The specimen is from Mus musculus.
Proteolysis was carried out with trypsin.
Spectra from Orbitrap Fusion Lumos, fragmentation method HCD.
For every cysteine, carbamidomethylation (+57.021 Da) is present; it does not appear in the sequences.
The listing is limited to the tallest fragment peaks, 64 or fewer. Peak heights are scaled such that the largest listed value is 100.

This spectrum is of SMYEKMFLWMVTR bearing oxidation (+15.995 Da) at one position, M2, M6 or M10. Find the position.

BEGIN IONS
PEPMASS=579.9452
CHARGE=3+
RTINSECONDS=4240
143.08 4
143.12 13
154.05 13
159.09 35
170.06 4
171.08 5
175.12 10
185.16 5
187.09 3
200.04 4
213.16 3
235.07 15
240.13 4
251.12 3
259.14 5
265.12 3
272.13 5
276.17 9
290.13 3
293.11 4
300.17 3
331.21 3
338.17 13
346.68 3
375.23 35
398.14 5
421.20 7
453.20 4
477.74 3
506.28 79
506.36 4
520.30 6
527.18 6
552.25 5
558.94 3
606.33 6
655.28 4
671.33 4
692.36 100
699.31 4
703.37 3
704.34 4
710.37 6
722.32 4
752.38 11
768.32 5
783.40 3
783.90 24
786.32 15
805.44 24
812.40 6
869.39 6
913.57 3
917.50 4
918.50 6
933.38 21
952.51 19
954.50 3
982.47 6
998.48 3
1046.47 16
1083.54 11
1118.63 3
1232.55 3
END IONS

M2 is the site: SM[Oxidation]YEKMFLWMVTR. The observation of b2+ at 235.07, y11++ at 752.38 and y8+ at 1083.54 is consistent with M2 and inconsistent with M6. Fits M2, not M10: y4+ at 506.28, y5+ at 692.36 and y6+ at 805.44.

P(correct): 99%
Fragment ions: 159.09 [imm. W], 171.08 [b2-CH4SO+], 175.12 [y1+], 235.07 [b2+], 259.14 [y2-NH3+], 265.12 [int(YE-CO)], 276.17 [y2+], 293.11 [int(YE)], 300.17 [int(LW)], 338.17 [y5-NH3++], 346.68 [y5++], 375.23 [y3+], 398.14 [b3+], 506.28 [y4+], 520.30 [int(KMFL)], 527.18 [b4+], 552.25 [int(YEKM)], 606.33 [y9++], 655.28 [b5+], 692.36 [y5+], 722.32 [b6-CH4SO+], 752.38 [y11++], 786.32 [b6+], 805.44 [y6+], 869.39 [b7-CH4SO+], 933.38 [b7+], 952.51 [y7+], 982.47 [b8-CH4SO+], 1046.47 [b8+], 1083.54 [y8+], 1232.55 [b9+]